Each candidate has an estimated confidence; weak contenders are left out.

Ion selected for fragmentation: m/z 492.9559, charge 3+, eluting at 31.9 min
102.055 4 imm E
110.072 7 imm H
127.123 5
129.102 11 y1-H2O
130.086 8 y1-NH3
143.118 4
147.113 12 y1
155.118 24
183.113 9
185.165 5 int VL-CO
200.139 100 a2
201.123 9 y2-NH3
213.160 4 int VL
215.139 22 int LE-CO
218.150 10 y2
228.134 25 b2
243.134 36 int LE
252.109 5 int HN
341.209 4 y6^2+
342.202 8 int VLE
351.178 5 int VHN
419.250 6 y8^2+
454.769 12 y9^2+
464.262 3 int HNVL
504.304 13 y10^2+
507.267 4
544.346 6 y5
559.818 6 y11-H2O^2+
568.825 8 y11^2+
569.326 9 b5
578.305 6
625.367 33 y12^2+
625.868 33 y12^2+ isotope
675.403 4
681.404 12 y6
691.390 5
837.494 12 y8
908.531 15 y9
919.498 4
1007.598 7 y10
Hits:
1) [Carbamidomethyl]-AVLEVAGVHNVLAK | leaning
Precursor neutral mass: 1475.846 Da

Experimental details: Conditions of this sample: method: data-dependent acquisition. enzyme=trypsin. Fragmented by HCD.